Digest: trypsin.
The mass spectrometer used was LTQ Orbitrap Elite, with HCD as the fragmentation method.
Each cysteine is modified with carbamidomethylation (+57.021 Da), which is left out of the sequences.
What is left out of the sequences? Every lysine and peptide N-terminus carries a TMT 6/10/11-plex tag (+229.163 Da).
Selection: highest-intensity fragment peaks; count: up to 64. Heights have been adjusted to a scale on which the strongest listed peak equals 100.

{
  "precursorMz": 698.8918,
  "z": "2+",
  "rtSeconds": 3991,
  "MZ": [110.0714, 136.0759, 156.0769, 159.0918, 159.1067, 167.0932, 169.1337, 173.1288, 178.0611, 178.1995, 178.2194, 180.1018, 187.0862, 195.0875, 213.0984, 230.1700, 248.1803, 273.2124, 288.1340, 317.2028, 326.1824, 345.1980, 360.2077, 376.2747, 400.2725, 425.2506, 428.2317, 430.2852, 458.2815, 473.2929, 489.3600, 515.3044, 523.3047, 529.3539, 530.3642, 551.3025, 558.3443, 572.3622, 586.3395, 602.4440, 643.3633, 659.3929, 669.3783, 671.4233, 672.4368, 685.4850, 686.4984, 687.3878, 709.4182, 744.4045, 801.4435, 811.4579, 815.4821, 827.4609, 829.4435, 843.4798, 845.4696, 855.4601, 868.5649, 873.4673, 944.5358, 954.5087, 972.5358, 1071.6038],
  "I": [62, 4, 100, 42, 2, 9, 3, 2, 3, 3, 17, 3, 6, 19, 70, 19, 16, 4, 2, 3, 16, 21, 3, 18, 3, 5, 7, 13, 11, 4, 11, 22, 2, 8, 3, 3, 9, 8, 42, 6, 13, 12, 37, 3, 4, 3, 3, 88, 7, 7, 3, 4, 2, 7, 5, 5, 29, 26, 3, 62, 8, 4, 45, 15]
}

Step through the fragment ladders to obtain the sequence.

The precursor at m/z 698.8918, charge 2+, has a neutral mass of 1395.769 Da.

y series, C-terminal residue first, counted from water plus a proton (19.018):
y1 156.0769: +137.0591 = H
y2 213.0984: +57.0215 = G
y3 326.1824: +113.0840 = L/I
y4 425.2506: +99.0682 = V
From the last y ion to the intact peptide (MH+): 971.53 = a gap of unknown composition

Reading from the N-terminal end, the b series starts at a proton (1.007):
b1 345.1980: +344.1907 = D with the terminal +229.16
b2 458.2815: +113.0835 = L/I
b3 515.3044: +57.0229 = G
b4 586.3395: +71.0351 = A
b5 687.3878: +101.0483 = T
b6 873.4673: +186.0795 = W
b7 972.5358: +99.0685 = V
b8 1071.6038: +99.0680 = V
Whole peptide (MH+, less water) minus the last b ion: 307.16 = a gap of unknown composition

Record: peptide DLGATWVVLGH, matched; mass 1395.771 Da, calculated. Note that the steps do not separate L from I.

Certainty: 99%
Annotation: {"Imm-H": 110.0714, "y1": 156.0769, "Imm-W": 159.0918, "y2-H2O": 195.0875, "y2": 213.0984, "whole tag": 230.1700, "int TW": 288.1340, "a1": 317.2028, "y3": 326.1824, "b1": 345.1980, "y4": 425.2506, "a2": 430.2852, "b2": 458.2815, "b3": 515.3044, "a4": 558.3443, "b4": 586.3395, "a5": 659.3929, "b5-H2O": 669.3783, "b5": 687.3878, "a6": 845.4696, "b6-H2O": 855.4601, "b6": 873.4673, "a7": 944.5358, "b7": 972.5358, "b8": 1071.6038}